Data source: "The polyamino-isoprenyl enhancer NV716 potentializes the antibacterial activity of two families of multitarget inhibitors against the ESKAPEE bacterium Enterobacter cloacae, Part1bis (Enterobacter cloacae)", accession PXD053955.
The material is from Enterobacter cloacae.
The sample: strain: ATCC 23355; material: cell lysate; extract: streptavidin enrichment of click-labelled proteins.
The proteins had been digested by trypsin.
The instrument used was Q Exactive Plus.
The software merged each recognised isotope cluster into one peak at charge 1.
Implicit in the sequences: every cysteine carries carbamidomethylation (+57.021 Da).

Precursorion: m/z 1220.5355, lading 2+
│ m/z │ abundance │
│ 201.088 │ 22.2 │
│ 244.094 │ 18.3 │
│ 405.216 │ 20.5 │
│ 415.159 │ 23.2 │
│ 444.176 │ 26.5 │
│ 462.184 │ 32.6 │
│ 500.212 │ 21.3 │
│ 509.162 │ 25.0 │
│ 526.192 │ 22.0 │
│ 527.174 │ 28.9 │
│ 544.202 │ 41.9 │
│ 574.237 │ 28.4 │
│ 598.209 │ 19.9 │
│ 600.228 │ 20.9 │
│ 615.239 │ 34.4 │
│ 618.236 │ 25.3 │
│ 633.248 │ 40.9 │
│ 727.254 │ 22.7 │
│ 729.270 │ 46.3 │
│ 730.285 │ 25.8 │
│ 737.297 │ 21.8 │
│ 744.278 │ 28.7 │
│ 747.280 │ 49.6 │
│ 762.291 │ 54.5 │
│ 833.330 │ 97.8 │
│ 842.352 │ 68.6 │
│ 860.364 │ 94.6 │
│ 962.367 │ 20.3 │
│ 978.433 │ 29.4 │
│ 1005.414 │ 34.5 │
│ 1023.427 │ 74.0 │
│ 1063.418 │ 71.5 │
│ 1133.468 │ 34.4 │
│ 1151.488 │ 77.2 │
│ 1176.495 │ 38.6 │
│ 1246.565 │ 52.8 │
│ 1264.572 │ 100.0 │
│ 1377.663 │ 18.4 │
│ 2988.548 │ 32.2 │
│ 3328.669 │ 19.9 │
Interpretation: SAQSDEELYQIITEAEGNQDEA (confidence 99%)
Modified residues: none; Elemental formula: C100H154N26O45; Calculated monoisotopic mass: 2439.0561 Da; Mass error: +0.1 ppm; Matched intensity: 78%; Observed mass: 2439.056 Da
Peaks accounted for:
462.184,y4
633.248,y6
762.291,y7
833.330,y8
962.367,y9
1063.418,y10
1176.495,y11
618.236,b6
747.280,b7
860.364,b8
1023.427,b9
1151.488,b10
1264.572,b11
1377.663,b12
201.088,y2-H2O
444.176,y4-H2O
615.239,y6-H2O
744.278,y7-H2O
600.228,b6-H2O
729.270,b7-H2O
842.352,b8-H2O
1005.414,b9-H2O
1133.468,b10-H2O
1246.565,b11-H2O
244.094,internal-QD
405.216,internal-LYQ
415.159,internal-GNQD